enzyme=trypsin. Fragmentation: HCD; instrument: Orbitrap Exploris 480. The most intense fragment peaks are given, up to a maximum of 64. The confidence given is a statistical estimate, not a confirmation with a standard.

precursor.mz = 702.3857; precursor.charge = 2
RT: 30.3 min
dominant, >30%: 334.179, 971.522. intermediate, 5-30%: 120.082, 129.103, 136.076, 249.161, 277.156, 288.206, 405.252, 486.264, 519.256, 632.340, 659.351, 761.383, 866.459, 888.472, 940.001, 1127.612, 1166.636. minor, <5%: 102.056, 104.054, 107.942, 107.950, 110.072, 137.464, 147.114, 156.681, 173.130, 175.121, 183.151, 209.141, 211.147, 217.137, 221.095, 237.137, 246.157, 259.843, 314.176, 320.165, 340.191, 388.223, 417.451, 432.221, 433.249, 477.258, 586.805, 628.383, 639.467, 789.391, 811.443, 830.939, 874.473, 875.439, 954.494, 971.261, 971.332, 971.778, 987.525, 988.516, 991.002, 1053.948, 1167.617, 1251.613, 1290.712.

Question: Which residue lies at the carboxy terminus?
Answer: Arginine [R].

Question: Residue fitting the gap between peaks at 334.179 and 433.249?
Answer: The difference is 99.070, which corresponds to valine (V), residue mass 99.068.

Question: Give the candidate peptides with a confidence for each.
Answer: LYGVPLEISGEAR (very strong)

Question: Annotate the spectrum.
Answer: 102.056 imm(E), 136.076 imm(Y), 175.121 y1, 183.151 internal PL-CO, 211.147 internal PL, 221.095 internal YG, 246.157 y2, 249.161 a2, 277.156 b2, 320.165 internal YGV, 334.179 b3, 340.191 internal PLE, 405.252 a4, 432.221 y4, 433.249 b4, 477.258 y9-H2O(2+), 486.264 y9(2+), 519.256 y5, 632.340 y6, 761.383 y7, 874.473 y8, 954.494 y9-NH3, 971.522 y9, 1127.612 y11